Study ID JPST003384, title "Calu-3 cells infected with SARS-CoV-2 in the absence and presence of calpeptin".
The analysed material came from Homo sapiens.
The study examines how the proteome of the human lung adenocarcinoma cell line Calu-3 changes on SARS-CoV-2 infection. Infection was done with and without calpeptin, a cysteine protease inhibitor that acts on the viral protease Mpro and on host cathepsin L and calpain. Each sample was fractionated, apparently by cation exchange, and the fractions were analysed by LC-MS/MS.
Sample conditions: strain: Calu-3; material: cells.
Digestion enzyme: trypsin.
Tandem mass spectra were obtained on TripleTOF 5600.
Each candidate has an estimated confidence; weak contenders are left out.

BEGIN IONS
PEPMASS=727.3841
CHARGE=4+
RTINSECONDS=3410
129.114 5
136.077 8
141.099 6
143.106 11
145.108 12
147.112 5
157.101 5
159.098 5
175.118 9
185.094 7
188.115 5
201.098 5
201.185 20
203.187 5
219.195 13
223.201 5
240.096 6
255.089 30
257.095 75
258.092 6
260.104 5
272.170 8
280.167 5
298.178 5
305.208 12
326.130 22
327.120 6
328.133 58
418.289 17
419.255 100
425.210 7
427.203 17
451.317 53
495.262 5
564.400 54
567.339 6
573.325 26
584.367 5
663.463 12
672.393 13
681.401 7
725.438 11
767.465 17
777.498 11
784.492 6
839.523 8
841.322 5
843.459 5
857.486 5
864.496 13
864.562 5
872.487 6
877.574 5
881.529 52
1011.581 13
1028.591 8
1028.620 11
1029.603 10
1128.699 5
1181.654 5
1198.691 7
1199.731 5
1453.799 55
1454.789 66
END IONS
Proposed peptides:
1. [iTRAQ8plex]-NPGVGNGDDEAAELMQQVNVLK[iTRAQ8plex] (prob. 90%)
Modified residues: an iTRAQ 8-plex tag on the N-terminus and an iTRAQ 8-plex tag on K22
Elemental formula: C109[13C]14H204N34[15N]2O42S
Calculated monoisotopic mass: 2905.5065 Da
Precursor mass error: +0.3 ppm
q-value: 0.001
Protein's organism: Homo sapiens
Precursor neutral mass: 2905.507 Da
Peak annotations: y1 at 451.32 | y2 at 564.40 | y3 at 663.46 | y4 at 777.50 | b1 at 419.26 | b3 at 573.33 | b4 at 672.39 | b6 at 843.46 | int PGVGN at 425.21